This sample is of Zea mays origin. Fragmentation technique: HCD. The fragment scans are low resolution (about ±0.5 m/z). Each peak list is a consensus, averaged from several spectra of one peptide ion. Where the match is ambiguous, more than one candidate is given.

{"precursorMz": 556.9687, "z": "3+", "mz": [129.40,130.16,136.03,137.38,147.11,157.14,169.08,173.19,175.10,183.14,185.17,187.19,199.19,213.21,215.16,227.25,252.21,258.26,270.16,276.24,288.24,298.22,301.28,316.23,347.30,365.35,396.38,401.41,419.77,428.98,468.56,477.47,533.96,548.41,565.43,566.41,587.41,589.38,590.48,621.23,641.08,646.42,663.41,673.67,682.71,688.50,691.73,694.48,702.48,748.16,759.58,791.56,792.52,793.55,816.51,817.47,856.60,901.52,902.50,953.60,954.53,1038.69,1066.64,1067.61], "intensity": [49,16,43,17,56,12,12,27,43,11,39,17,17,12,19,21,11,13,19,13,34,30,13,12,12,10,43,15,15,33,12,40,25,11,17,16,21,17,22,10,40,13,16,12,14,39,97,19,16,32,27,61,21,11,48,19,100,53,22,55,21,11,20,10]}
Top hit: SSITTLLHNLNQAEK (prob. 99%)
Modified residues: none
Chemical formula: C71H121N21O25
Monoisotopic mass: 1667.8842 Da
Matched intensity: 44%
Backbone bonds with an ion: 12 of 14
Peak identities: 276.24 (y2) | 347.30 (y3) | 589.38 (y5) | 702.48 (y6) | 816.51 (y7) | 953.60 (y8) | 477.47 (y8^2) | 1066.64 (y9) | 533.96 (y9^2) | 590.48 (y10^2) | 641.08 (y11^2) | 691.73 (y12^2) | 748.16 (y13^2) | 791.56 (y14^2) | 175.10 (b2) | 288.24 (b3) | 258.26 (y2-18) | 157.14 (b2-18) | 270.16 (b3-18) | 147.11 (y1 or a2) | 817.47 (y7+i) | 954.53 (y8+i) | 1067.61 (y9+i)